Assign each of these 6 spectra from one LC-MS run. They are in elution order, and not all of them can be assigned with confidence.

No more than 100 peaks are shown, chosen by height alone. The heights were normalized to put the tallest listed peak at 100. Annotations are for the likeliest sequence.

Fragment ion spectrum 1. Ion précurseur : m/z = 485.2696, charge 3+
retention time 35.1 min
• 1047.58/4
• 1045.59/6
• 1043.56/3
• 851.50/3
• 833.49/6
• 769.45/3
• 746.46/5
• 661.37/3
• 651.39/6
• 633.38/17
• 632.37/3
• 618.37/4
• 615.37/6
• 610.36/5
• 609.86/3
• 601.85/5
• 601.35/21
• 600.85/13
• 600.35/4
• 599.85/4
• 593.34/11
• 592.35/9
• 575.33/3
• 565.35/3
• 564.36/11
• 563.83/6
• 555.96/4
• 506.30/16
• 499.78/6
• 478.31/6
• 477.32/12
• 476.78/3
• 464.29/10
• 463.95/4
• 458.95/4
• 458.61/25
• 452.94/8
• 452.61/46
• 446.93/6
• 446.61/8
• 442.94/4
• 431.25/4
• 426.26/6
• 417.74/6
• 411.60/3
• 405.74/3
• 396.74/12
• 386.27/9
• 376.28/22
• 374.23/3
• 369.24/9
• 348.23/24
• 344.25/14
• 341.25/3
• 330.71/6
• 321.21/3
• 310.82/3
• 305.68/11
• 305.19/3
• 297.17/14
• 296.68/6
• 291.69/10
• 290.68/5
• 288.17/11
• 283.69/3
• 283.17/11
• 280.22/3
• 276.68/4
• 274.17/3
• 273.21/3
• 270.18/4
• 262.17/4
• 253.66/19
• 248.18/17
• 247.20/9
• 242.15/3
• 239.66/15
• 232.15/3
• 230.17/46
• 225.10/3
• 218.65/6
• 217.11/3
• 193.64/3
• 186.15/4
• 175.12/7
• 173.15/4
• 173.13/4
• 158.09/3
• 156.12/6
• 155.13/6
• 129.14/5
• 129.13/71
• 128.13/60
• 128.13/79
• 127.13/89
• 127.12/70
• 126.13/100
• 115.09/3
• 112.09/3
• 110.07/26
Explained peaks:
376.28	y1 +K(+229.16)
477.32	y2 +T
564.36	y3 +S
386.27	b1 +(+229.16)-R
193.64	b1²⁺
262.17	b2²⁺ +H
610.36	b3 +S
305.68	b3²⁺
274.17	y3-NH3²⁺
633.38	y4-H3PO4
746.46	y5-H3PO4
833.49	y6-H3PO4
506.30	b2-NH3
253.66	b2-NH3²⁺
592.35	b3-H2O
593.34	b3-NH3
296.68	b3-H2O²⁺
297.17	b3-NH3²⁺
396.74	b5-H3PO4²⁺
452.61	precursor-H3PO4³⁺
110.07	immonium H
112.09	immonium R-NH3
230.17	tag ion
126.13	reporter
127.12	reporter
127.13	reporter
128.13	reporter
128.13	reporter
129.13	reporter
129.14	reporter
452.94	precursor-H3PO4³⁺ 13C
Match: (+229.16)-RHSLS(+79.97)STK(+229.16)
How sure: 80%
Competing matches: (+229.16)-RHS(+79.97)LSSTK(+229.16) (prob. 15%)
The peaks do not settle the modification site.

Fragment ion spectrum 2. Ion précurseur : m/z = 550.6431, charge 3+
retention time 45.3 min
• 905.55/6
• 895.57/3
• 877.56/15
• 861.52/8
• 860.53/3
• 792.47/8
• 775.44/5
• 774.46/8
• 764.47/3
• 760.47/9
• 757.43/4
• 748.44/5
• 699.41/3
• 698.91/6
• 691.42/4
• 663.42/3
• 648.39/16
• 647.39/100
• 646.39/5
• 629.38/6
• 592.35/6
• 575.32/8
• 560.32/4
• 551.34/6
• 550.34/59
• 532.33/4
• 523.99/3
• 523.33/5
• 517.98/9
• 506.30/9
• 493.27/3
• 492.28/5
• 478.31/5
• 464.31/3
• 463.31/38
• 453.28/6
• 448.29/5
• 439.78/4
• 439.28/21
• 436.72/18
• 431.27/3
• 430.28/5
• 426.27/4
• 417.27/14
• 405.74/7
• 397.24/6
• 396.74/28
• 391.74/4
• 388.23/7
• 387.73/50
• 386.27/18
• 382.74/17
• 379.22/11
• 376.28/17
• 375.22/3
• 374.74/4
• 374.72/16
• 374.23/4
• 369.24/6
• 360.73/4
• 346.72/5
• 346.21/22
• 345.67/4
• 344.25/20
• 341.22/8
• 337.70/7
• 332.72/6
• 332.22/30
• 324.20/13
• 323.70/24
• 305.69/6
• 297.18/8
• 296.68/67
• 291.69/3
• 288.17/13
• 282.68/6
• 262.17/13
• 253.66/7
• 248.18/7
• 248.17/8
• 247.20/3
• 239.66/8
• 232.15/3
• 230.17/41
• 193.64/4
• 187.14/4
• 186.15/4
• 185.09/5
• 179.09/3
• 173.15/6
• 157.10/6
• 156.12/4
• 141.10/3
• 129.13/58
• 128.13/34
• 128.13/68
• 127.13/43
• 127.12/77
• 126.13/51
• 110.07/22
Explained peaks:
376.28	y1 +K(+229.16)
463.31	y2 +S
647.39	y4 +PS
324.20	y4²⁺
760.47	y5 +L
861.52	y6 +T
431.27	y6²⁺
386.27	b1 +(+229.16)-R
193.64	b1²⁺
523.33	b2 +H
262.17	b2²⁺
345.67	b3²⁺ +S(+79.97)
532.33	y3-H2O
629.38	y4-H2O
506.30	b2-NH3
253.66	b2-NH3²⁺
592.35	b3-H3PO4
296.68	b3-H3PO4²⁺
691.42	b4-H3PO4
346.21	b4-H3PO4²⁺
792.47	b5-H3PO4
396.74	b5-H3PO4²⁺
436.72	b5-H2O²⁺
905.55	b6-H3PO4
453.28	b6-H3PO4²⁺
517.98	precursor-H3PO4³⁺
157.10	internal PS-CO
185.09	internal PS
110.07	immonium H
230.17	tag ion
126.13	reporter
127.12	reporter
127.13	reporter
128.13	reporter
128.13	reporter
129.13	reporter
297.18	b3-H3PO4²⁺ 13C
346.72	b4-H3PO4²⁺ 13C
397.24	b5-H3PO4²⁺ 13C
464.31	y2 13C
648.39	y4 13C
Match: (+229.16)-RHS(+79.97)VTLPSSK(+229.16)
How sure: 99%
Bond coverage: 8 of 9

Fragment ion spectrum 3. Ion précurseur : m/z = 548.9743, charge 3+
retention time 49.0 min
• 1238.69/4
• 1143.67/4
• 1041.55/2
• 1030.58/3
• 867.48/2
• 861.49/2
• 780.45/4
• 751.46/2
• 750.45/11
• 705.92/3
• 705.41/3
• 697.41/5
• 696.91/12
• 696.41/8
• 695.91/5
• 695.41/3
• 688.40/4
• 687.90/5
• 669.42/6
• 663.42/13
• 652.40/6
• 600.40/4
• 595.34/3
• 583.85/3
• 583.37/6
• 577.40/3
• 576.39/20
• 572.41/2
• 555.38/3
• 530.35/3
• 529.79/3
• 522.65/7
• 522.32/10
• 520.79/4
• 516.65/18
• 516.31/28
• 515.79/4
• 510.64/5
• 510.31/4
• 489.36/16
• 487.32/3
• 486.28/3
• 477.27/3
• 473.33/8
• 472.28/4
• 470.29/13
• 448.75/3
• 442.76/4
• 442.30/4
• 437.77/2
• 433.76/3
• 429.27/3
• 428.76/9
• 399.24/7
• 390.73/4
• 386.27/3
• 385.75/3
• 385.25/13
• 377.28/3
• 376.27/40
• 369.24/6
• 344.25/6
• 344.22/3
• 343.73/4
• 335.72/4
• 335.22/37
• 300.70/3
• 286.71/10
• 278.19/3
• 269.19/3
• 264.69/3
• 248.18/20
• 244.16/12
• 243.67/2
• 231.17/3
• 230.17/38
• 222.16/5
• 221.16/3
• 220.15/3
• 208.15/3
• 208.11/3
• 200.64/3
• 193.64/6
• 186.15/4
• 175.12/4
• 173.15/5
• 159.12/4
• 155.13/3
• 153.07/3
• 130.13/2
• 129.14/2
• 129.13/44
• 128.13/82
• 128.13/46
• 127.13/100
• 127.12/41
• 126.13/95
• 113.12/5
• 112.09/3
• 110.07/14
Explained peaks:
376.27	y1 +K(+229.16)
489.36	y2 +L
576.39	y3 +S
663.42	y4 +S
750.45	y5 +S
386.27	b1 +(+229.16)-R
193.64	b1²⁺
487.32	b2 +T
244.16	b2²⁺
600.40	b3 +I
300.70	b3²⁺
861.49	y6-NH3
470.29	b2-NH3
583.37	b3-NH3
669.42	b4-H3PO4
335.22	b4-H3PO4²⁺
399.24	b5-H3PO4²⁺
442.76	b6-H3PO4²⁺
486.28	b7-H3PO4²⁺
529.79	b8-H3PO4²⁺
572.41	a3
516.31	precursor-H3PO4³⁺
112.09	immonium R-NH3
230.17	tag ion
126.13	reporter
127.12	reporter
127.13	reporter
128.13	reporter
128.13	reporter
129.13	reporter
129.14	reporter
130.13	reporter
231.17	tag ion 13C
335.72	b4-H3PO4²⁺ 13C
377.28	y1 13C
516.65	precursor-H3PO4³⁺ 13C
577.40	y3 13C
751.46	y5 13C
Match: (+229.16)-RTIS(+79.97)QSSSLK(+229.16)
How sure: 99%
Bond coverage: 8 of 9

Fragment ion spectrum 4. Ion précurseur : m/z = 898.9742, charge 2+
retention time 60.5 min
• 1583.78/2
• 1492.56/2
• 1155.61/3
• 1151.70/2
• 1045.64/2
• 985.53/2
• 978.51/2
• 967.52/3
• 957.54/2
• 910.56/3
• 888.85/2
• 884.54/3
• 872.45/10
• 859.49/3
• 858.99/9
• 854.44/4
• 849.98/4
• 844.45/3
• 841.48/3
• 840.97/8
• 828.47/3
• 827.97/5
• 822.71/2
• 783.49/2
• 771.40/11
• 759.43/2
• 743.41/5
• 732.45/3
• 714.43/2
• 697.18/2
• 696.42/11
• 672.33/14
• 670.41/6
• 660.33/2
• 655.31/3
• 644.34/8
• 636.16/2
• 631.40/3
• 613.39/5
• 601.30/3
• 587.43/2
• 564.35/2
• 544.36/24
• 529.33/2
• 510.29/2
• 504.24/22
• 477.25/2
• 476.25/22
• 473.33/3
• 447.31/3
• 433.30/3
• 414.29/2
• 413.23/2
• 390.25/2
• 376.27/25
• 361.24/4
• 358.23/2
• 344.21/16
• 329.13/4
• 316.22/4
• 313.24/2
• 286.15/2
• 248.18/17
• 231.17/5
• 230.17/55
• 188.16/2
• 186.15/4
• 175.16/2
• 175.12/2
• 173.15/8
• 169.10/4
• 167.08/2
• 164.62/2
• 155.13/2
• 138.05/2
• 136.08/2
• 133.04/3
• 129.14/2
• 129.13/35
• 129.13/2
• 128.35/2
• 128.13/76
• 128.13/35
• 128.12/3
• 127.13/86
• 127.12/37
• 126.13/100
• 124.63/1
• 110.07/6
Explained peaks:
376.27	y1 +K(+229.16)
447.31	y2 +A
544.36	y3 +P
631.40	y4 +S
344.21	b1 +(+229.16)-N
504.24	b2 +C(+57.02)
601.30	b3 +P
672.33	b4 +A
771.40	b5 +V
872.45	b6 +T
985.53	b7 +L
613.39	y4-H2O
714.43	y5-H3PO4
655.31	b4-NH3
854.44	b6-H2O
967.52	b7-H2O
1155.61	b9-H3PO4
316.22	a1
476.25	a2
644.34	a4
743.41	a5
844.45	a6
957.54	a7
849.98	precursor-H3PO4²⁺
169.10	internal PA
329.13	internal C(+57.02)PA
133.04	immonium C(cam)
230.17	tag ion
126.13	reporter
127.12	reporter
127.13	reporter
128.12	reporter
128.13	reporter
128.13	reporter
129.13	reporter
129.13	reporter
129.14	reporter
231.17	tag ion 13C
477.25	a2 13C
Match: (+229.16)-NC(+57.02)PAVTLT(+79.97)SPAK(+229.16)
How sure: 70%
Competing matches: (+229.16)-NC(+57.02)PAVTLTS(+79.97)PAK(+229.16) (prob. 25%)
The peaks do not settle the modification site.

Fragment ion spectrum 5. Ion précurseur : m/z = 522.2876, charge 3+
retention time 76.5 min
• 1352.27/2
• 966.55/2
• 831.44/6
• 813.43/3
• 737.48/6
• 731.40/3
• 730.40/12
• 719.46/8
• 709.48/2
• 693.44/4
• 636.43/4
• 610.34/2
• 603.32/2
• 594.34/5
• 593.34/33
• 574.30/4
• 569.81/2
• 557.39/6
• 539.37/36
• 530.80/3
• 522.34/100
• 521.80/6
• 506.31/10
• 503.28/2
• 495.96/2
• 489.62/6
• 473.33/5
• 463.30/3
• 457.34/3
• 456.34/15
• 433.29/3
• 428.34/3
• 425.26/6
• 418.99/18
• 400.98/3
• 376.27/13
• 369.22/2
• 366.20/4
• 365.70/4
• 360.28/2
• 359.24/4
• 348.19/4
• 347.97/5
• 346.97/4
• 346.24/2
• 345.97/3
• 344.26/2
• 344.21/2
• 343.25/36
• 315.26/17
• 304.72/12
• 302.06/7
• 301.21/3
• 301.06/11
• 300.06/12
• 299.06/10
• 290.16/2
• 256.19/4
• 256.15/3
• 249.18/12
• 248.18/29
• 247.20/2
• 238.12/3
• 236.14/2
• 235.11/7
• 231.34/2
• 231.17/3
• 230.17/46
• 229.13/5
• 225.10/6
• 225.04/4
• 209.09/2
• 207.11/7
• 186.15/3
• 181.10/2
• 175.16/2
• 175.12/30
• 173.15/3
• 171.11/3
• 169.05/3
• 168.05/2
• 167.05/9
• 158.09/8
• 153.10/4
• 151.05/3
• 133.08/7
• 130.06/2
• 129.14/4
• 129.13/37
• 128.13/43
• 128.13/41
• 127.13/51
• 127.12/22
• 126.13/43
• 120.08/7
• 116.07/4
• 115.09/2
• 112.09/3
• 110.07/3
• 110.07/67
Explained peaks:
175.12	y1 +R
359.24	y3 +LA
506.31	y4 +F
593.34	y5 +S
730.40	y6 +H
365.70	y6²⁺
831.44	y7 +T
343.25	b1 +(+229.16)-L
456.34	b2 +L
158.09	y1-NH3
229.13	y2-NH3
813.43	y7-H2O
539.37	b3-H3PO4
636.43	b4-H3PO4
737.48	b5-H3PO4
315.26	a1
428.34	a2
207.11	internal SF-CO
225.10	internal HS
235.11	internal SF
348.19	internal SFL
110.07	immonium H
112.09	immonium R-NH3
120.08	immonium F
230.17	tag ion
126.13	reporter
127.12	reporter
127.13	reporter
128.13	reporter
128.13	reporter
129.13	reporter
129.14	reporter
231.17	tag ion 13C
344.26	b1 13C
366.20	y6²⁺ 13C
457.34	b2 13C
594.34	y5 13C
731.40	y6 13C
Match: (+229.16)-LLT(+79.97)PTHSFLAR
How sure: 95%
Bond coverage: 8 of 10

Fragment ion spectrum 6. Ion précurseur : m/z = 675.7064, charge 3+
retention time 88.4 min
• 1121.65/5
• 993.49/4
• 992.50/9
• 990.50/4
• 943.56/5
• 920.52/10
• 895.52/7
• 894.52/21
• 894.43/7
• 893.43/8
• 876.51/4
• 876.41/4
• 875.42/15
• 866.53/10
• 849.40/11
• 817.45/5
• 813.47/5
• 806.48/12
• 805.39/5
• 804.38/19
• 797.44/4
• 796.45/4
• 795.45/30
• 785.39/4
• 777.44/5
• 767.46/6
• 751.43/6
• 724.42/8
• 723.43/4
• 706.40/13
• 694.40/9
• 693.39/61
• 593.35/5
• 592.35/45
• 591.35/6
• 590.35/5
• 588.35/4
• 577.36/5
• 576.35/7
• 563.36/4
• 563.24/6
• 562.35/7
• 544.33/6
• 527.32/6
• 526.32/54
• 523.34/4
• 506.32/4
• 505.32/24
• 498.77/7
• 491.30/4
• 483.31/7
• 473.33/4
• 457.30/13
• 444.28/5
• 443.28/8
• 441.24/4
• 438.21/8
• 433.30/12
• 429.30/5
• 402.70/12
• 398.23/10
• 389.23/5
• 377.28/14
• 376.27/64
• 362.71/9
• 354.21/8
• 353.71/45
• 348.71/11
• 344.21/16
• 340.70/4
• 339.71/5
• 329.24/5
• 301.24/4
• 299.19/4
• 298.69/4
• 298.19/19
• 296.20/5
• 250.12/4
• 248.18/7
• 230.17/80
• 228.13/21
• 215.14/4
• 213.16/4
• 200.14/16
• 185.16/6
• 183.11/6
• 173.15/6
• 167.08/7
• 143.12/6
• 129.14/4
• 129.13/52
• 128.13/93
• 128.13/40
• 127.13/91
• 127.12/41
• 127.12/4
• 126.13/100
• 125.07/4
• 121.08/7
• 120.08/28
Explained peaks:
376.27	y1 +K(+229.16)
505.32	y2 +E
592.35	y3 +S
693.39	y4 +T
806.48	y5 +I
920.52	y6 +N
344.21	b1 +(+229.16)-N
457.30	b2 +L
893.43	b6
992.50	b7 +V
526.32	b3-H3PO4
724.42	b5-H3PO4
804.38	b5-H2O
795.45	b6-H3PO4
875.42	b6-H2O
894.52	b7-H3PO4
1121.65	b9-H3PO4
429.30	a2
185.16	internal VI-CO
200.14	internal IN-CO
213.16	internal VI
215.14	internal IT
228.13	internal IN
230.17	tag ion
126.13	reporter
127.12	reporter
127.12	reporter
127.13	reporter
128.13	reporter
128.13	reporter
129.13	reporter
129.14	reporter
377.28	y1 13C
506.32	y2 13C
527.32	b3-H3PO4 13C
593.35	y3 13C
694.40	y4 13C
796.45	b6-H3PO4 13C
805.39	b5-H2O 13C
894.43	b6 13C
895.52	b7-H3PO4 13C
993.49	b7 13C
Match: (+229.16)-NLS(+79.97)PTAVINITSEK(+229.16)
How sure: 98%
Bond coverage: 10 of 13

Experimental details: The sample was prepared from Homo sapiens. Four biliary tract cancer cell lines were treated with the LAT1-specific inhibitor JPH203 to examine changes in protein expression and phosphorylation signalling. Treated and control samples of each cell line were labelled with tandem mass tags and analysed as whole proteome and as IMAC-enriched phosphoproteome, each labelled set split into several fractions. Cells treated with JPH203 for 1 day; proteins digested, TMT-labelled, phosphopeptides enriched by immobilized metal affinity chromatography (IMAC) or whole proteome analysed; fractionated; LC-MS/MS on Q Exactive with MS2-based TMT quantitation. Recorded for this sample: strain: HuCCT1; material: biliary tract cancer cells; extract: IMAC phosphopeptide enrichment. Digestion protease: trypsin. The measurements were made on Q Exactive.